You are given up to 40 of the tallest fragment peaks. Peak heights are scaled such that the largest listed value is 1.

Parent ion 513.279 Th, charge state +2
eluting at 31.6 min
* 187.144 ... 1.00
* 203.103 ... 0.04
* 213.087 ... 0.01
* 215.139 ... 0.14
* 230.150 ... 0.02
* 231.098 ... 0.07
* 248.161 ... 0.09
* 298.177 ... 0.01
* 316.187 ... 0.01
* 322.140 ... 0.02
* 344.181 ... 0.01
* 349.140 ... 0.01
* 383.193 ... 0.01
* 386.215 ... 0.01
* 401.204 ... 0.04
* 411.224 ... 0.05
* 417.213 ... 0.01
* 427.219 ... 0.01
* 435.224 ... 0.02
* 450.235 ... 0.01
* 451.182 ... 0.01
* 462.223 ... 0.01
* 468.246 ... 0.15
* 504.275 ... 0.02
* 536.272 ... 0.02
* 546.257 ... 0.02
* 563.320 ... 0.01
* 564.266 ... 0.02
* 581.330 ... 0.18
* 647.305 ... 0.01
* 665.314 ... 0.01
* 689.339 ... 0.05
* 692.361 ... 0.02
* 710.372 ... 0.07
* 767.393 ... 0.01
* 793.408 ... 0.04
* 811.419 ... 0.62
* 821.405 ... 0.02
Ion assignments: a2 (187.144); y7 (811.419); y5 (581.330); y4 (468.246); b2 (215.139); y2 (248.161); TE internal (231.098); y6 (710.372); y3 (411.224); TEIG internal (401.204); y7-H2O (793.408); TE-CO internal (203.103); y2-H2O (230.150); y6-H2O (692.361); IGYT internal (435.224); GYT internal (322.140); precursor-H2O++ (504.275); y4-H2O (450.235); ITE internal (344.181); b3-H2O (298.177); b3 (316.187); y5-H2O (563.320); TE-H2O internal (213.087); b4-H2O (427.219)
Top hit: TITEIGYTK
Assignment confidence: confident
Chemical formula: C46H76N10O16
Theoretical neutral mass: 1024.5441 Da
Backbone bonds with an ion: 6 of 8
Source protein: S-adenosylmethionine synthase (metK, Q8KEG7)
Protein's organism: Chlorobaculum tepidum
Measured neutral mass: 1024.543 Da
Order not fixed by the main ion series: T1-I2, T8-K9

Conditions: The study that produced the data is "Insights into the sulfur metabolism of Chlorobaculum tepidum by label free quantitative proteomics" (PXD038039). Biological source: Chlorobaculum tepidum TLS. Sample conditions: material: extracellular sulfur globules; time: 40 hours post incubation. Protein digestion was performed with trypsin. Fragmentation by HCD.